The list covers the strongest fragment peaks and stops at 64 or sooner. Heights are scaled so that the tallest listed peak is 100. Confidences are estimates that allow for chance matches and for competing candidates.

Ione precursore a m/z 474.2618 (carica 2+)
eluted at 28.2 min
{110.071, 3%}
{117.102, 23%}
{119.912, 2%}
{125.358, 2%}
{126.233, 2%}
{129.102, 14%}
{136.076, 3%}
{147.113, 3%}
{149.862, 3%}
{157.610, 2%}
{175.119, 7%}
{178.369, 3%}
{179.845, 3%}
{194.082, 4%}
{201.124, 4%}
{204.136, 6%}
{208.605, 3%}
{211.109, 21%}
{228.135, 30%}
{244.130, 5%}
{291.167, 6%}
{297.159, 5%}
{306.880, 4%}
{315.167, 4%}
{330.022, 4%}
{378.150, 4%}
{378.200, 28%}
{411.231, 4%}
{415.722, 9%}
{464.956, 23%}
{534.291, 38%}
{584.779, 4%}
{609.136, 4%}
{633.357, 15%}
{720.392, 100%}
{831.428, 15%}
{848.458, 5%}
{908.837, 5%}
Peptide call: VQSVGVSSGK
Confidence in the match: 0.99
Elemental formula: C39H70N12O15; Theoretical neutral mass: 946.5084 Da; Precursor mass error: +0.7 ppm; Intensity explained: 72%; Bonds covered: 8 of 9; Protein match: Apoptosis-inducing factor 1, mitochondrial (AIFM1, O95831); Position in protein: 369-378; Species: Homo sapiens; Neutral mass: 946.509 Da; Residues the ladder does not order: G5-V6
Interpreted peaks: y1 at 147.113; y2 at 204.136; y3 at 291.167; y4 at 378.200; y6 at 534.291; y7 at 633.357; y8 at 720.392; y9 at 848.458; b2 at 228.135; b3 at 315.167; y1-H2O at 129.102; y9-NH3 at 831.428; y9-H2O^2 at 415.722; b2-NH3 at 211.109; b3-H2O at 297.159; SVG internal at 244.130

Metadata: Sampled organism(s): Homo sapiens. Fragmentation mode: HCD.